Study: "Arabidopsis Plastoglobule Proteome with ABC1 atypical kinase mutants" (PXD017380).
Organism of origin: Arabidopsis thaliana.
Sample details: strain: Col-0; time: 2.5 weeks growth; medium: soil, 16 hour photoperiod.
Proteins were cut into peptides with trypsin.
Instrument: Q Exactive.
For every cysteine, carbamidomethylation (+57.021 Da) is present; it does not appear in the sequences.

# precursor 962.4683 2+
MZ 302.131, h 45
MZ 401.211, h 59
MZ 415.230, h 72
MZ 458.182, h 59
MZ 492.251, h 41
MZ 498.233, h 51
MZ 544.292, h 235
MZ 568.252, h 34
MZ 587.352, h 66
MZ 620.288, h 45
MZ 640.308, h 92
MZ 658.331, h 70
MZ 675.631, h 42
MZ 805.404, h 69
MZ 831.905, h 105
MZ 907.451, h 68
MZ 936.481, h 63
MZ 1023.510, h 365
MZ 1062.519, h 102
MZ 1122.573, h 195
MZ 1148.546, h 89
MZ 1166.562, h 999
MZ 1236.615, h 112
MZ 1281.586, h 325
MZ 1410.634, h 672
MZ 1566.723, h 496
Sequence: MLLGVEDPYTFNPYHK
ID confidence: 99%
Formula: C90H130N20O25S
Calculated monoisotopic mass: 1922.9237 Da
Matched intensity: 67%
Neutral mass: 1922.922 Da
Assigned peaks:
MZ 302.131, h 45, label n/a
MZ 401.211, h 59, label n/a
MZ 415.230, h 72, label n/a
MZ 458.182, h 59, label n/a
MZ 492.251, h 41, label n/a
MZ 498.233, h 51, label n/a
MZ 544.292, h 235, label y4
MZ 568.252, h 34, label n/a
MZ 587.352, h 66, label n/a
MZ 620.288, h 45, label n/a
MZ 640.308, h 92, label n/a
MZ 658.331, h 70, label y5
MZ 675.631, h 42, label n/a
MZ 805.404, h 69, label y6
MZ 831.905, h 105, label y14-NH3++
MZ 907.451, h 68, label n/a
MZ 936.481, h 63, label n/a
MZ 1023.510, h 365, label n/a
MZ 1062.519, h 102, label n/a
MZ 1122.573, h 195, label n/a
MZ 1148.546, h 89, label y9-H2O
MZ 1166.562, h 999, label y9
MZ 1236.615, h 112, label n/a
MZ 1281.586, h 325, label y10
MZ 1410.634, h 672, label y11
MZ 1566.723, h 496, label y13